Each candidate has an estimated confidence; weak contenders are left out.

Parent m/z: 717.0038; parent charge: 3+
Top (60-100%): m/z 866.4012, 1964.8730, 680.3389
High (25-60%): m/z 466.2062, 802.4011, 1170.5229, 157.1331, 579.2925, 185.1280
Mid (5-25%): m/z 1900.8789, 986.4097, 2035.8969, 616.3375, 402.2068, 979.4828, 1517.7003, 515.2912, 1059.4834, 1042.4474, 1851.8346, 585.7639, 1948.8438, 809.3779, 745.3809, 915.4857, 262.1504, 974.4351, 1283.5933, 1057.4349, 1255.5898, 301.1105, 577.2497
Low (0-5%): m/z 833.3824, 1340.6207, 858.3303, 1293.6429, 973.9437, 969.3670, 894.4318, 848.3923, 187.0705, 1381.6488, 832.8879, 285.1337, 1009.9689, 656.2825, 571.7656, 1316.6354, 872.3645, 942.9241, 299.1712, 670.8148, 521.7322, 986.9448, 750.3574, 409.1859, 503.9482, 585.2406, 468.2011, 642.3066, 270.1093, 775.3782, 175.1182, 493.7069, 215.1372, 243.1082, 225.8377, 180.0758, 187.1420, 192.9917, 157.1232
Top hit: LANGEFHSGEQLGETLGM[Oxidation]SR
Assignment confidence: high, 99%
Alternatives: none
Explained intensity: 83%; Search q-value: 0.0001; Neutral mass: 2147.990 Da; Peptide ends: one end was not made by the enzyme
Ion assignments: a2 at 157.1331; y1 at 175.1182; b2 at 185.1280; int GE at 187.0705; int TL-CO at 187.1420; int TL at 215.1372; int ANG at 243.1082; y2 at 262.1504; int FH at 285.1337; b3 at 299.1712; y4-CH4SO at 402.2068; y3 at 409.1859; y4 at 466.2062; y5-CH4SO at 515.2912; b10 2+ at 521.7322; b11-NH3 2+ at 577.2497; y5 at 579.2925; b11 2+ at 585.7639; y6-CH4SO at 616.3375; b12 2+ at 642.3066; b13 2+ at 670.8148; y6 at 680.3389; y7-CH4SO at 745.3809; y8-CH4SO at 802.4011; y7 at 809.3779; y15 2+ at 832.8879; y15 2+ iso1 at 833.3824; y8-H2O at 848.3923; y8 at 866.4012; y9-CH4SO at 915.4857; y18-H2O 2+ at 973.9437; y18-NH3 2+ at 974.4351; y9 at 979.4828; b10 at 1042.4474; b11 at 1170.5229; b12 at 1283.5933; y13-CH4SO at 1316.6354; b13 at 1340.6207; y14 at 1517.7003; y18-CH4SO at 1900.8789; y18 at 1964.8730; y19 at 2035.8969

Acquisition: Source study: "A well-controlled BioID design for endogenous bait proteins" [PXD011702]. The sample comes from Homo sapiens. HCT116 cells, doxorubicin 1 µM and biotin 50 µM for 24 h, RIPA lysis, streptavidin bead enrichment of biotinylated proteins, on-bead trypsin digestion, label-free LC-MS/MS on Q Exactive (HCD). The sample: strain: HCT116; material: cells; treatment: doxorubicin and biotin; dose: doxorubicin 1 µM; biotin 50 µM; time: 24 h; medium: McCoy's 5A with dialyzed FBS; extract: streptavidin enrichment of biotinylated proteins. The digestion used trypsin. Analysis was carried out on Q Exactive. Multiply charged fragments may be listed at their singly charged m/z, since the data were charge-deconvoluted.